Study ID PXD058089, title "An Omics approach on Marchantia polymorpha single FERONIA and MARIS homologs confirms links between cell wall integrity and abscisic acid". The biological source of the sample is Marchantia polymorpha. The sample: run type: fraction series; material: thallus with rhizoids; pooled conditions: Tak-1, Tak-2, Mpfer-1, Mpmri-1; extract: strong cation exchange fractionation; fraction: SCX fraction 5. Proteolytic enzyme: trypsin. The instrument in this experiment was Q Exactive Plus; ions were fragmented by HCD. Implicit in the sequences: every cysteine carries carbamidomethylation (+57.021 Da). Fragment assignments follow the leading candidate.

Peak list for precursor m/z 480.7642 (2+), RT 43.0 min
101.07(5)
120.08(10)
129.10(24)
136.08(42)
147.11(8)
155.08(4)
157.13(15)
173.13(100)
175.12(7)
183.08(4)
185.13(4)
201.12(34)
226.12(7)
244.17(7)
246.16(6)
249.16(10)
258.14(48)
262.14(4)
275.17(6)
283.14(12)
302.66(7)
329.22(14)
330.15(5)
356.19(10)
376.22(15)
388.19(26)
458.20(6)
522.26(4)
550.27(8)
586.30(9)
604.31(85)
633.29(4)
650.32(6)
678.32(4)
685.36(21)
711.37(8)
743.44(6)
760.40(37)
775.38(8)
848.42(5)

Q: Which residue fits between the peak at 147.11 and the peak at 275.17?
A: The residue matching the gap of 128.06 is glutamine (Q), residue mass 128.06.

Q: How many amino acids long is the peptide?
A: It contains 9 residues.

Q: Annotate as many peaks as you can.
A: 101.07 [Imm-Q]; 129.10 [y1-H2O]; 147.11 [y1]; 173.13 [a2]; 201.12 [b2]; 258.14 [b3]; 275.17 [y2]; 302.66 [y5^2]; 330.15 [int(PMT)]; 376.22 [y3]; 586.30 [y5-H2O]; 604.31 [y5]; 760.40 [y7]

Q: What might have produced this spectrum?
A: SLGVPMTQK - near certain, 99%

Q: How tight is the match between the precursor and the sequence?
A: Calculated m/z: 480.7628; error: +3.0 ppm.

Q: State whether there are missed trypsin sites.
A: No.

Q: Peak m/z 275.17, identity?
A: m/z 275.17 is identified as y2, representing the last 2 residues (QK), charge 1+.